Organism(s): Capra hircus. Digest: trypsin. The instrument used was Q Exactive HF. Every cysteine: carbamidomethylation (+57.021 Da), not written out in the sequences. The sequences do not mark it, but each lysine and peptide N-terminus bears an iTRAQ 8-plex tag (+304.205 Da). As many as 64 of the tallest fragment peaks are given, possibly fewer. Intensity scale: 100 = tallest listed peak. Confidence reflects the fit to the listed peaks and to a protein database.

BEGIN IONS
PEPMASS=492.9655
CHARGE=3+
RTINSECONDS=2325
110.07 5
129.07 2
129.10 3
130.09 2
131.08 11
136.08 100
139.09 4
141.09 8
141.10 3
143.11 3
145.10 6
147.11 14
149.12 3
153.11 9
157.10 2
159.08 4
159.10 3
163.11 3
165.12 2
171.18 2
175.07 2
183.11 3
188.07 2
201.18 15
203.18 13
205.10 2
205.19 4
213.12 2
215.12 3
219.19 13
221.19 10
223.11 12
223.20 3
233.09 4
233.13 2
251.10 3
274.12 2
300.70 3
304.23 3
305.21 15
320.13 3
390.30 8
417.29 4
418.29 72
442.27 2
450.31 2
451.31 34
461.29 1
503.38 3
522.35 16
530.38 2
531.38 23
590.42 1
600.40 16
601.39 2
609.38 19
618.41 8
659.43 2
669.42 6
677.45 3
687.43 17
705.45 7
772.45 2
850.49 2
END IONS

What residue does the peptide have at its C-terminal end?
That is lysine (K).

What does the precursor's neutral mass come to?
First m/z − 1.00728, then × 3: 1475.875 Da.

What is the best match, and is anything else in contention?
{"LLSSYSAK": "very strong, 99%"}

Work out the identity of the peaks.
- 131.08: internal SA-CO
- 136.08: immonium Y
- 159.08: internal SA
- 175.07: internal SS
- 223.11: internal SY-CO
- 251.10: internal SY
- 305.21: tag ion
- 390.30: a1
- 418.29: b1
- 451.31: y1
- 503.38: a2
- 522.35: y2
- 531.38: b2
- 590.42: a3
- 600.40: b3-H2O
- 609.38: y3
- 618.41: b3
- 687.43: b4-H2O
- 705.45: b4
- 772.45: y4
- 850.49: b5-H2O

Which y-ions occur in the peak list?
y1, y2, y3 and y4.

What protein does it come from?
Complement component C9 (C9, A0A452ENB6), residues 287 to 294; number of other genes with the same peptide: 2.

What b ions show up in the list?
b1, b2, b3 and b4.